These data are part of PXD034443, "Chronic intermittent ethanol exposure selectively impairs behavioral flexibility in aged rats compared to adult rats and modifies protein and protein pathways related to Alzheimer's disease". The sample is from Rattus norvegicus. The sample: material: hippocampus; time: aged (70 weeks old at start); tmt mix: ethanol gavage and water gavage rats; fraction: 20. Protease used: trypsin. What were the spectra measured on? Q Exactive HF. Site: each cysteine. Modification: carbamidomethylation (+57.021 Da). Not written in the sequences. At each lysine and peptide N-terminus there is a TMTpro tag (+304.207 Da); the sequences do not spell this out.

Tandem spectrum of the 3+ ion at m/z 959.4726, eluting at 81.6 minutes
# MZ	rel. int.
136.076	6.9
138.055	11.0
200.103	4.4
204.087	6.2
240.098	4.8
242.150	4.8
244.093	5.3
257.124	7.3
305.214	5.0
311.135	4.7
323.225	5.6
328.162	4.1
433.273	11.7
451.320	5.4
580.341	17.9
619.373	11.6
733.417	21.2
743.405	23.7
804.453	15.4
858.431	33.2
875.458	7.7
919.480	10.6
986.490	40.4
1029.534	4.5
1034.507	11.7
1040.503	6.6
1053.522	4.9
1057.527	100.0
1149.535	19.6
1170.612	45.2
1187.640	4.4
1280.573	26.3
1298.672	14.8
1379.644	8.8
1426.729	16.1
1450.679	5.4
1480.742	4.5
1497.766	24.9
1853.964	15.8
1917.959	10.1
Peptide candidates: {"QFYDQALQQAVMDDDANN[Ammonia-loss]AK": "toss-up", "QFYDQALQQAVMDDDAN[Ammonia-loss]NAK": "long shot"}
Observed mass: 2875.396 Da
Annotated peaks (best match):
y1+ 451.320
y3+ 619.373
y4+ 733.417
y5+ 804.453
y6+ 919.480
y7+ 1034.507
y8+ 1149.535
y9+ 1280.573
y10+ 1379.644
y11+ 1450.679
b1+ 433.273
b2+ 580.341
b3+ 743.405
b4+ 858.431
b5+ 986.490
b6+ 1057.527
b7+ 1170.612
b8+ 1298.672
b9+ 1426.729
b10+ 1497.766
b6-NH3+ 1040.503
b10-NH3+ 1480.742
a6+ 1029.534
internal-QA 200.103
internal-LQ 242.150
internal-DQ 244.093
internal-QQ 257.124
internal-QQA 328.162
immonium Y 136.076
whole tag 305.214